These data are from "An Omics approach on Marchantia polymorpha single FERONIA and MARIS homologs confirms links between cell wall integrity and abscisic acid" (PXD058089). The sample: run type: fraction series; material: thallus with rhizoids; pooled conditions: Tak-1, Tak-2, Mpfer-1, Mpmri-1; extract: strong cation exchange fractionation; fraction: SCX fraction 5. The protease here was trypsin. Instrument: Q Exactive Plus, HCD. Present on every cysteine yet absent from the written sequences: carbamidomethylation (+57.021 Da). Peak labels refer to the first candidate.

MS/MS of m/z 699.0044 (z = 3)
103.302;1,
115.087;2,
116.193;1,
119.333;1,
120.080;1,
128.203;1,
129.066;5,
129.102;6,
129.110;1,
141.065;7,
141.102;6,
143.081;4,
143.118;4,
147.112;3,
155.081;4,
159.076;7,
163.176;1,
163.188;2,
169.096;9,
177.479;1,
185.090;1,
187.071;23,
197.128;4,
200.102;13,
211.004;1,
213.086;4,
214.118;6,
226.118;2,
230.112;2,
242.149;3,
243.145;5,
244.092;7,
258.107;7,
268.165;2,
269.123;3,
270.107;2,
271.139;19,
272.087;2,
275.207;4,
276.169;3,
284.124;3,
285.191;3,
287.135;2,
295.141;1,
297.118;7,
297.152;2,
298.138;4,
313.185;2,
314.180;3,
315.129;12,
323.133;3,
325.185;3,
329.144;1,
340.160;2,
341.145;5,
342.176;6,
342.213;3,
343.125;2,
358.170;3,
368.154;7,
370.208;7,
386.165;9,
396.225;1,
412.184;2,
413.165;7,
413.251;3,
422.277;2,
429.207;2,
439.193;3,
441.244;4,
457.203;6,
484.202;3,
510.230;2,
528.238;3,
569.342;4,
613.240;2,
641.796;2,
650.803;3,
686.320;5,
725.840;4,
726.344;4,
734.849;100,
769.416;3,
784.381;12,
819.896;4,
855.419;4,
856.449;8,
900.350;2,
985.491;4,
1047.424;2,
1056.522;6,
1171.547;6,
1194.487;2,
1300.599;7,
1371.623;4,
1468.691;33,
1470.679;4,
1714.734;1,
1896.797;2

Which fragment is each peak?
147.112	y1 +K
275.207	y2 +K
422.277	y3 +F
569.342	y4 +F
769.416	y6 +AE
856.449	y7 +S
985.491	y8 +E
1056.522	y9 +A
1171.547	y10 +D
1300.599	y11 +E
650.803	y11^2
1371.623	y12 +A
686.320	y12^2
1468.691	y13 +P
734.849	y13^2
784.381	y14^2 +V
819.896	y15^2 +A
855.419	y16^2 +A
187.071	b2 +AD
258.107	b3 +A
315.129	b4 +G
386.165	b5 +A
457.203	b6 +A
528.238	b7 +A
129.102	y1-H2O
641.796	y11-H2O^2
725.840	y13-H2O^2
726.344	y13-NH3^2
297.118	b4-H2O
368.154	b5-H2O
439.193	b6-H2O
510.230	b7-H2O
159.076	a2
230.112	a3
287.135	a4
358.170	a5
429.207	a6
115.087	AA-CO internal
129.066	AG internal
141.102	PA-CO internal
143.081	AA internal
169.096	PA internal
197.128	VP internal
200.102	AGA internal
214.118	AAA internal
242.149	AAV internal
244.092	DAG internal
268.165	AVP internal
271.139	AGAA internal
276.169	FK internal
295.141	FF internal
298.138	PAE internal
313.185	AAAV internal
413.165	PAED internal
484.202	PAEDA internal
613.240	PAEDAE internal
120.080	imm. F

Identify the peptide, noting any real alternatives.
{"ADAGAAAVPAEDAESAEFFKK": "very strong"}

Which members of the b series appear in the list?
b2, b3, b4, b5, b6 and b7.

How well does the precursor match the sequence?
The calculated m/z equals 699.0041; accordingly, the error equals +0.4 ppm.